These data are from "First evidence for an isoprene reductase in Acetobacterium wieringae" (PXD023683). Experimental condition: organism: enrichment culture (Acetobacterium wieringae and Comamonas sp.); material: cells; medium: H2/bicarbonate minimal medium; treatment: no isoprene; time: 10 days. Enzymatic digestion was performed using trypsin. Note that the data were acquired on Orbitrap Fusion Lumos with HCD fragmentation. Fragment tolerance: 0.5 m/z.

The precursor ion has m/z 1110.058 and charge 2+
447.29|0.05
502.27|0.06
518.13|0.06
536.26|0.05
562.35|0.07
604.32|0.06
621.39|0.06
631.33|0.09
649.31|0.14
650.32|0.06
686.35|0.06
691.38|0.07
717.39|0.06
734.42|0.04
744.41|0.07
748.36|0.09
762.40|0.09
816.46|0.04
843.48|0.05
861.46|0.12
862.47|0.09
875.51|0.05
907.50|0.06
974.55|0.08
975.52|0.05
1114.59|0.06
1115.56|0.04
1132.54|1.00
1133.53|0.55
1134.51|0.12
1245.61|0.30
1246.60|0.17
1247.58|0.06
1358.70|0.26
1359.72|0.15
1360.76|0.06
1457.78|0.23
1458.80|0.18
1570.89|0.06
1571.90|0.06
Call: LSGDEFIVLLPQTDEDQTAK
Confidence in the match: 0.99
Elemental formula: C97H155N23O36
Intensity explained: 83%
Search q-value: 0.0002
Peak assignments: 447.29 = y4; 502.27 = b5; 562.35 = y5; 621.39 = a6; 631.33 = b6-H2O; 649.31 = b6; 650.32 = b6 isotope; 691.38 = y6; 734.42 = a7; 744.41 = b7-H2O; 762.40 = b7; 843.48 = b8-H2O; 861.46 = b8; 907.50 = y8; 974.55 = b9; 975.52 = b9 isotope; 1114.59 = y10-H2O; 1132.54 = y10; 1133.53 = y10 isotope; 1245.61 = y11; 1246.60 = y11 isotope; 1358.70 = y12; 1359.72 = y12 isotope; 1457.78 = y13; 1458.80 = y13 isotope; 1570.89 = y14; 1571.90 = y14 isotope